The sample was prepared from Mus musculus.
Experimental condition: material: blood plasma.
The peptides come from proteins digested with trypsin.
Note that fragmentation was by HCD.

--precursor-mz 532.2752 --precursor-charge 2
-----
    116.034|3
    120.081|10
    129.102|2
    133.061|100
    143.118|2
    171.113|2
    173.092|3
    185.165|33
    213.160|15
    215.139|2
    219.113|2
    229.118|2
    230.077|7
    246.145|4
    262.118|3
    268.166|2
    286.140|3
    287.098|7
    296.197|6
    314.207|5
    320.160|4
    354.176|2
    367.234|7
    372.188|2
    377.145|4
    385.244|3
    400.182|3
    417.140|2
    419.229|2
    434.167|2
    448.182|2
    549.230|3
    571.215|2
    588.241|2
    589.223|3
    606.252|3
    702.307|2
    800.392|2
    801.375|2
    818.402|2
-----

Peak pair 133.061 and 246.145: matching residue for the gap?
Measured gap 113.084 versus residue mass 113.084: a match to leucine or isoleucine (L/I).

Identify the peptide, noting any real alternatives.
VITAFNDGLN - 0.99

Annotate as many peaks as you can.
y1-NH3+	116.034
imm(F)	120.081
y1+	133.061
internal GL-CO	143.118
internal GL	171.113
internal TA	173.092
a2+	185.165
b2+	213.160
internal IT	215.139
internal AF	219.113
y2-NH3+	229.118
internal ND	230.077
y2+	246.145
internal FN	262.118
y3-NH3+	286.140
internal NDG	287.098
b3-H2O+	296.197
b3+	314.207
internal TAF	320.160
b4-H2O+	367.234
internal FND	377.145
b4+	385.244
y4-H2O+	400.182
internal FNDG	434.167
internal AFND	448.182
b8-H2O+	800.392
b8-NH3+	801.375
b8+	818.402